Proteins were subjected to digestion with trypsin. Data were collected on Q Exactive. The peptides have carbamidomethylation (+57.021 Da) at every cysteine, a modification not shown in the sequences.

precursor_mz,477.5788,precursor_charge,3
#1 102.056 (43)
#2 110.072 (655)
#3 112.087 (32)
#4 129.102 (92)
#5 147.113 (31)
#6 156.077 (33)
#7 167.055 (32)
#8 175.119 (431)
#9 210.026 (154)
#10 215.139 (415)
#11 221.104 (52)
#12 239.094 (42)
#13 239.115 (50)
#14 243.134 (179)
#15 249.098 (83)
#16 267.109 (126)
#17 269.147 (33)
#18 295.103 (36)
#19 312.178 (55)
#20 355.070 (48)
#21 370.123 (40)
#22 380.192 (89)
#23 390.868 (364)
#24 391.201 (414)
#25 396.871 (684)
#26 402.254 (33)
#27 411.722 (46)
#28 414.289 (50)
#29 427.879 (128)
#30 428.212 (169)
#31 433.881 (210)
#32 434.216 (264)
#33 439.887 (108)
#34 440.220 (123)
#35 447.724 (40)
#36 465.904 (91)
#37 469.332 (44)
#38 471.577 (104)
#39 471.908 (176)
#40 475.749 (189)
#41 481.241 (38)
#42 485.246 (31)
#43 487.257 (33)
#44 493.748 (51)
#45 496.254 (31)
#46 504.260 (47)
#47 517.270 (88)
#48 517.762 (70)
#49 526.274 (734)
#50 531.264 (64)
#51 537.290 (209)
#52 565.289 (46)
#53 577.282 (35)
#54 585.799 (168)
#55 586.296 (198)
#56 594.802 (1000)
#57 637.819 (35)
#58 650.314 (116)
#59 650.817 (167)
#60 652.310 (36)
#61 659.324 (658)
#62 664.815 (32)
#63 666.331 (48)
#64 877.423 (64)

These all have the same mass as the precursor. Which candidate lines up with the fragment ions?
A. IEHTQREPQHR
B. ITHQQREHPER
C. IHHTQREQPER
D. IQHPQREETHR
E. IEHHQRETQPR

Selected: A, IEHTQREPQHR. Matches (b and y ions) = 15 for A, 3 for B, 2 for C, 3 for D and 6 for E.

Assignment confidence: 0.99
Peak assignments: 102.056 = Imm-E | 110.072 = Imm-H | 112.087 = Imm-R-NH3 | 175.119 = y1 | 215.139 = a2 | 221.104 = int. HT-H2O | 239.115 = int. HT | 243.134 = b2 | 249.098 = int. EH-H2O | 267.109 = int. EH | 269.147 = y4(2+) | 312.178 = y2 | 380.192 = b3 | 396.871 = y9(3+) | 411.722 = y6(2+) | 439.887 = y10(3+) | 440.220 = y10(3+) M+1 | 447.724 = b7(2+) | 471.577 = parent-H2O(3+) | 471.908 = parent-NH3(3+) | 475.749 = y7(2+) | 481.241 = b4 | 496.254 = b8(2+) | 517.270 = y8-H2O(2+) | 517.762 = y8-NH3(2+) | 526.274 = y8(2+) | 537.290 = y4 | 585.799 = y9-H2O(2+) | 586.296 = y9-H2O(2+) M+1 | 594.802 = y9(2+) | 650.314 = y10-H2O(2+) | 650.817 = y10-NH3(2+) | 659.324 = y10(2+) | 666.331 = y5 | 877.423 = b7-NH3